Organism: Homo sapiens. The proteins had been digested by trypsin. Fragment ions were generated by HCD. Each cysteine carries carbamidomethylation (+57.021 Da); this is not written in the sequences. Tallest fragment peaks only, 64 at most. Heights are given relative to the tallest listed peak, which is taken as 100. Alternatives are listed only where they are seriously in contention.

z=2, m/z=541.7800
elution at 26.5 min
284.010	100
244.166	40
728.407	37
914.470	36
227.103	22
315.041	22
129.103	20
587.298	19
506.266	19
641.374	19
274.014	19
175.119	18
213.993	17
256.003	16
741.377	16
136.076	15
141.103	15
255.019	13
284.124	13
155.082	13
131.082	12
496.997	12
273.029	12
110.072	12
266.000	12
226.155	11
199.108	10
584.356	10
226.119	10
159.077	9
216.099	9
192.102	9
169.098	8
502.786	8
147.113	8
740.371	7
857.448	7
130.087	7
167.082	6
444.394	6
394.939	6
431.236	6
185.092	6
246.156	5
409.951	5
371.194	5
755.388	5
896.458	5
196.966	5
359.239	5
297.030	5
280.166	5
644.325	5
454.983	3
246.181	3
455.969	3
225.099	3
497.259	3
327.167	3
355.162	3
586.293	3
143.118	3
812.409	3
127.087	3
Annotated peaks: 175.119 -> y1 +R | 246.156 -> y2 +A | 359.239 -> y3 +L | 584.356 -> y5 +PQ | 641.374 -> y6 +G | 728.407 -> y7 +S | 857.448 -> y8 +E | 914.470 -> y9 +G | 506.266 -> y10^2 +P | 169.098 -> b2 +AP | 226.119 -> b3 +G | 355.162 -> b4 +E | 896.458 -> y9-H2O | 497.259 -> y10-H2O^2 | 141.103 -> a2 | 327.167 -> a4 | 284.124 -> PGE internal
Call: APGESGPQLAR 0.90
PTMs: none
Elemental formula: C45H75N15O16
Theoretical neutral mass: 1081.5516 Da
Precursor mass error: -5.7 ppm
Explained intensity: 28%
From protein: APC membrane recruitment protein 1 (AMER1, Q5JTC6)
Residues: 1012-1022
Protein's organism: Homo sapiens
Precursor neutral mass: 1081.545 Da
Order not shown by the fragments: P7-Q8